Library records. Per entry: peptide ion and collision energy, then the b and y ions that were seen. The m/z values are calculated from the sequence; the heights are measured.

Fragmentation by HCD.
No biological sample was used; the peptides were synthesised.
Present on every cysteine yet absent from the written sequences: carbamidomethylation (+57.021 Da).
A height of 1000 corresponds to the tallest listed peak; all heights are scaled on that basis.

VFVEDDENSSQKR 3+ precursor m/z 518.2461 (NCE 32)
175.119: 137 [y1], 247.144: 470 [b2], 303.172: 13 [y5(2+)]
303.214: 53 [y2], 346.213: 24 [b3], 360.193: 40 [y6(2+)]
424.715: 84 [y7(2+)], 431.272: 42 [y3], 482.228: 185 [y8(2+)]
539.742: 358 [y9(2+)], 604.263: 660 [y10(2+)], 605.337: 186 [y5]
653.797: 1000 [y11(2+)], 719.379: 253 [y6], 727.331: 293 [y12(2+)]
848.422: 148 [y7], 963.449: 132 [y8], 1078.476: 314 [y9]
1207.519: 169 [y10]

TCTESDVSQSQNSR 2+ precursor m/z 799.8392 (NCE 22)
175.119: 44 [y1], 262.086: 395 [b2], 262.151: 88 [y2]
363.133: 111 [b3], 376.194: 151 [y3], 492.176: 167 [b4]
504.252: 116 [y4], 579.208: 74 [b5], 591.284: 422 [y5]
669.300: 111 [y12(2+)], 694.235: 198 [b6], 719.343: 227 [y6]
749.315: 70 [y13(2+)], 793.303: 403 [b7], 806.375: 1000 [y7]
880.335: 88 [b8], 905.444: 201 [y8], 1008.394: 120 [b9]
1020.470: 180 [y9], 1095.426: 43 [b10], 1107.503: 347 [y10]
1223.484: 42 [b11], 1236.545: 154 [y11], 1337.593: 432 [y12]
1424.559: 25 [b13]

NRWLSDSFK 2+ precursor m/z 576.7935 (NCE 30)
147.113: 607 [y1], 271.151: 122 [b2], 294.181: 264 [y2]
329.177: 19 [b5(2+)], 381.213: 530 [y3], 386.690: 32 [b6(2+)]
430.206: 54 [b7(2+)], 457.231: 60 [b3], 496.240: 57 [y4]
519.772: 27 [y8(2+)], 570.315: 174 [b4], 583.272: 161 [y5]
657.347: 91 [b5], 696.356: 69 [y6], 772.374: 1000 [b6]
859.406: 523 [b7], 882.436: 122 [y7], 1006.474: 486 [b8]

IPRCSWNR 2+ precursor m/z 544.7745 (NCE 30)
175.119: 1000 [y1], 211.144: 73 [b2], 367.245: 111 [b3]
439.706: 483 [y6(2+)], 488.233: 813 [y7(2+)], 562.273: 177 [y4]
722.304: 434 [y5], 800.387: 167 [b6], 914.430: 734 [b7]

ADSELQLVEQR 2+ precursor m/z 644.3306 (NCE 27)
175.119: 112 [y1], 187.071: 167 [b2], 274.103: 145 [b3]
303.178: 308 [y2], 386.719: 16 [y6(2+)], 403.146: 268 [b4]
432.220: 746 [y3], 443.261: 67 [y7(2+)], 507.783: 7 [y8(2+)]
516.230: 195 [b5], 531.289: 736 [y4], 551.299: 39 [y9(2+)]
608.812: 4 [y10(2+)], 644.373: 976 [y5], 757.373: 122 [b7]
772.431: 1000 [y6], 856.441: 50 [b8], 885.515: 541 [y7]
985.484: 10 [b9], 1014.558: 97 [y8], 1101.590: 107 [y9]
1216.617: 12 [y10]

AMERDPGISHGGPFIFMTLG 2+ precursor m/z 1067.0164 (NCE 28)
189.123: 30 [y2], 290.171: 50 [y3], 488.229: 69 [b4]
547.756: 34 [b10(2+)], 568.280: 27 [y5], 576.267: 90 [b11(2+)]
603.255: 932 [b5], 604.777: 247 [b12(2+)], 653.304: 93 [b13(2+)]
700.308: 30 [b6], 726.838: 861 [b14(2+)], 757.330: 59 [b7]
783.380: 1000 [b15(2+)], 823.406: 38 [y16(2+)], 856.914: 985 [b16(2+)]
870.414: 316 [b8], 922.435: 383 [b17(2+)], 925.485: 39 [y8]
957.446: 199 [b9], 972.958: 264 [b18(2+)], 1029.500: 133 [b19(2+)]
1039.528: 33 [y10], 1094.505: 318 [b10], 1151.526: 129 [b11]
1176.587: 64 [y11], 1208.548: 166 [b12], 1263.619: 57 [y12]
1452.669: 55 [b14], 1530.777: 126 [y15], 1565.753: 68 [b15]

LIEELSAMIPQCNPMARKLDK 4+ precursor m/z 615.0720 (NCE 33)
147.113: 86 [y1], 227.175: 83 [b2], 262.140: 25 [y2]
485.261: 61 [b4], 486.583: 245 [y12(3+)], 524.278: 17 [y13(3+)]
536.800: 14 [y9(2+)], 616.816: 67 [y10(2+)], 680.845: 64 [y11(2+)]
729.371: 1000 [y12(2+)], 756.414: 101 [b7], 785.913: 35 [y13(2+)]
887.454: 86 [b8], 930.468: 31 [y16(2+)], 958.550: 49 [y8]
1072.593: 23 [y9], 1232.624: 36 [y10]

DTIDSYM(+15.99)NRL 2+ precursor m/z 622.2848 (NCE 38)
217.082: 774 [b2], 288.203: 109 [y2], 330.166: 101 [b3]
402.246: 342 [y3], 549.281: 353 [y4], 712.345: 273 [y5]
799.377: 757 [y6], 914.404: 1000 [y7], 1027.488: 100 [y8]

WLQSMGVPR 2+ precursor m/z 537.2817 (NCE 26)
175.119: 24 [y1], 272.172: 852 [y2], 300.171: 282 [b2]
371.240: 17 [y3], 387.700: 59 [y7(2+)], 428.262: 192 [y4]
444.242: 20 [y8(2+)], 515.261: 24 [b4], 559.302: 114 [y5]
646.334: 470 [y6], 774.393: 1000 [y7], 802.392: 21 [b7]
887.477: 178 [y8]

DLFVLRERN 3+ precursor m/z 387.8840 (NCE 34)
133.061: 70 [y1], 229.118: 76 [b2], 287.656: 7 [y4(2+)]
289.162: 31 [y2], 344.198: 70 [y5(2+)], 393.733: 307 [y6(2+)]
418.204: 23 [y3], 467.267: 1000 [y7(2+)], 515.296: 25 [b8(2+)]
523.809: 34 [y8(2+)]

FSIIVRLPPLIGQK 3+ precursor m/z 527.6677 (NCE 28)
147.113: 24 [y1], 223.142: 3 [y4(2+)], 235.108: 223 [b2]
275.171: 9 [y2], 328.211: 7 [y6(2+)], 332.193: 63 [y3]
348.192: 29 [b3], 358.726: 42 [b6(2+)], 376.737: 91 [y7(2+)]
415.268: 17 [b7(2+)], 433.279: 12 [y8(2+)], 445.277: 48 [y4]
461.276: 10 [b4], 463.795: 18 [b8(2+)], 511.329: 42 [y9(2+)]
512.321: 12 [b9(2+)], 558.361: 22 [y5], 560.344: 2 [b5]
560.864: 275 [y10(2+)], 568.863: 4 [b10(2+)], 617.406: 689 [y11(2+)]
625.405: 2 [b11(2+)], 655.414: 120 [y6], 673.948: 1000 [y12(2+)]
716.445: 28 [b6], 717.464: 813 [y13(2+)], 752.466: 77 [y7]
829.529: 48 [b7], 865.551: 12 [y8], 1021.652: 2 [y9]
1120.720: 1 [y10], 1136.719: 4 [b10]